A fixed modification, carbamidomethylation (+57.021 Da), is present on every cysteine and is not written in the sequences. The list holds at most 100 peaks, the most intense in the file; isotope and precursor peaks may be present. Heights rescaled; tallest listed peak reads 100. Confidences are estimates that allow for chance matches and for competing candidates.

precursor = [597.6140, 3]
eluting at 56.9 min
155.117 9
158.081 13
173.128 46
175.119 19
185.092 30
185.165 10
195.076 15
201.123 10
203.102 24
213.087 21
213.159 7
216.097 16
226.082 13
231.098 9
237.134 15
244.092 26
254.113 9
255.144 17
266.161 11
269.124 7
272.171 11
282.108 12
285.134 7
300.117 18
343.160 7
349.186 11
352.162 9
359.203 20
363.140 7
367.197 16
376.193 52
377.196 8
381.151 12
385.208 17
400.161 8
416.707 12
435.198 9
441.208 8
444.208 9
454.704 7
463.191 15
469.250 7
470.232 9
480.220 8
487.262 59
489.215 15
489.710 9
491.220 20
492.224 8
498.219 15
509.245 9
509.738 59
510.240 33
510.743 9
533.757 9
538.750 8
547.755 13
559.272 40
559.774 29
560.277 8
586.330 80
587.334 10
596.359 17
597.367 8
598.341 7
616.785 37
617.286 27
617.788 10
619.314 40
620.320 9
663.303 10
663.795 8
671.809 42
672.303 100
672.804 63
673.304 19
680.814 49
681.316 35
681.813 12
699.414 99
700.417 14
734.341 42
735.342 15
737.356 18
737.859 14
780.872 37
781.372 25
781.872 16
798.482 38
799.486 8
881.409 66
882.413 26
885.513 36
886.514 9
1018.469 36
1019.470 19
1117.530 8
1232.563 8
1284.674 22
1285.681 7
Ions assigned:
672.30,y11-NH3++
881.41,y7
672.80,y11-NH3++ isotope
509.74,y8++
376.19,y3
680.81,y11++
173.13,internal SI-CO
734.34,y6
671.81,y11-H2O++
559.27,b5
619.31,y5
780.87,y13++
616.79,y10++
1018.47,y8
681.32,y11++ isotope
510.24,y8++ isotope
617.29,y10++ isotope
882.41,y7 isotope
781.37,y13++ isotope
203.10,a2
213.09,b2-H2O
491.22,y4
175.12,y1
673.30,y11-NH3++ 2nd isotope
1019.47,y8 isotope
737.36,y12++
300.12,b3-H2O
781.87,y13++ 2nd isotope
237.13,internal VH
735.34,y6 isotope
737.86,y12++ isotope
681.81,y11++ 2nd isotope
617.79,y10++ 2nd isotope
201.12,internal SI
510.74,y8++ 2nd isotope
231.10,b2
352.16,internal DVH
620.32,y5 isotope
444.21,internal SIQD
560.28,b5 isotope
441.21,y7++
492.22,y4 isotope
480.22,internal QDVH
377.20,y3 isotope
1232.56,y10
400.16,internal HFD
1117.53,y9
285.13,internal HF
343.16,internal QDV
Sequence: ETSIQDVHFDKDSNR, 0.99
Modified residues: none; Calculated monoisotopic mass: 1789.8231 Da; Mass error: -1.6 ppm; Bond coverage: 12 of 14; From protein: Transporter, Tim44 family (SPO3886, Q5LLN6); Taxon: Ruegeria pomeroyi; Residues whose order the peaks leave open: E1-T2, S13-N14
Likely interfering peptide: NEHKPGNMSVLVQSPR [z=3] - b2 244.09, y2 272.17, y3 359.20, b3 381.15, y4 487.26, b4 509.25, y5 586.33, y6 699.41, y7 798.48, y8 885.51, y12 1284.67

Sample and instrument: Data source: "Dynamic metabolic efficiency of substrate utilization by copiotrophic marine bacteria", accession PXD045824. The study covers Alteromonas macleodii and Ruegeria pomeroyi DSS-3. The sample: strain: DSS-3; material: cells; medium: acetate. The proteins underwent trypsin digestion. Note that the instrument was Orbitrap Fusion.